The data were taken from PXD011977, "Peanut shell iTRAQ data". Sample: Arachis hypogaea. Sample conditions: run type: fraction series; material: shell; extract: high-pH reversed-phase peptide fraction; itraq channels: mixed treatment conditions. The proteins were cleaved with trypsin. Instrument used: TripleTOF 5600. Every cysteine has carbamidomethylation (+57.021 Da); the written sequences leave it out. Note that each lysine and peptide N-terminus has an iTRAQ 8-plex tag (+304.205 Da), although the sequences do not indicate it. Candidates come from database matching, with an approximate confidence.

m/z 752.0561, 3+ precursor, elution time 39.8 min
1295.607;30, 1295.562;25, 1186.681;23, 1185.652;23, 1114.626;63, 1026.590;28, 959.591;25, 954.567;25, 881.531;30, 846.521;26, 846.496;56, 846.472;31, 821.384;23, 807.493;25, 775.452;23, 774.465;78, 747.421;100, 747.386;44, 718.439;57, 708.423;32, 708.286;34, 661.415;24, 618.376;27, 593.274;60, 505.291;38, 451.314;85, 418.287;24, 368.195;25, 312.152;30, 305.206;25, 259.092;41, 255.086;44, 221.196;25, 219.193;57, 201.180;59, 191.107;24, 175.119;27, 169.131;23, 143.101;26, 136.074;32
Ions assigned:
ion	m/z
y1 +R	175.119
y5	593.274
y6 +N[Deamidated]	708.286
y7 +I	821.384
y11	1295.607
b2 +AE	505.291
b3 +I	618.376
b4 +E	747.421
b5 +V	846.496
b6 +I	959.591
imm. Y	136.074
Top hit: AEIEVIPVDYIN[Deamidated]TAMDR
Match confidence: confident
Calculated mass: 2253.1506 Da; Share of listed intensity explained: 30%; Species: Arachis hypogaea; Neutral mass: 2253.146 Da